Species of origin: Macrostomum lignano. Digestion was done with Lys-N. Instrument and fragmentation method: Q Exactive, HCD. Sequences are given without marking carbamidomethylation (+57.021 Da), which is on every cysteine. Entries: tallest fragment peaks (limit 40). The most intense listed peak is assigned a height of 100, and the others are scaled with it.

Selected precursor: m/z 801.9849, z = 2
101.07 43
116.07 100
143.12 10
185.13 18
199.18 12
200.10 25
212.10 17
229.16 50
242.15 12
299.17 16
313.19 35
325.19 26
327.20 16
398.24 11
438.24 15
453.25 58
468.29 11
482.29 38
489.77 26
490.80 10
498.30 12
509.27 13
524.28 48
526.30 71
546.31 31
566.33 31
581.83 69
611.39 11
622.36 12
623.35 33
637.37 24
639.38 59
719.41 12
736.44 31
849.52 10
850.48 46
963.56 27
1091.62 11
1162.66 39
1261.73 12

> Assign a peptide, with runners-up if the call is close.
IAQGGVLPNIQAVLLP
P(correct): 0.99

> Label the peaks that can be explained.
101.07 [immonium Q], 116.07 [y1], 185.13 [b2], 200.10 [int(AQ)], 212.10 [int(PN)], 229.16 [y2], 242.15 [int(IQ)], 299.17 [int(QAV)], 313.19 [b3], 325.19 [int(LPN)], 327.20 [int(GGVL)], 453.25 [int(PNIQ)], 498.30 [a6], 509.27 [b6-17], 524.28 [int(PNIQA)], 526.30 [b6], 611.39 [a7], 622.36 [b7-17], 623.35 [int(PNIQAV)], 639.38 [b7], 719.41 [b8-17], 736.44 [b8], 850.48 [b9], 963.56 [b10], 1091.62 [b11], 1162.66 [b12], 1261.73 [b13]

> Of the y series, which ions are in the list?
y1 and y2.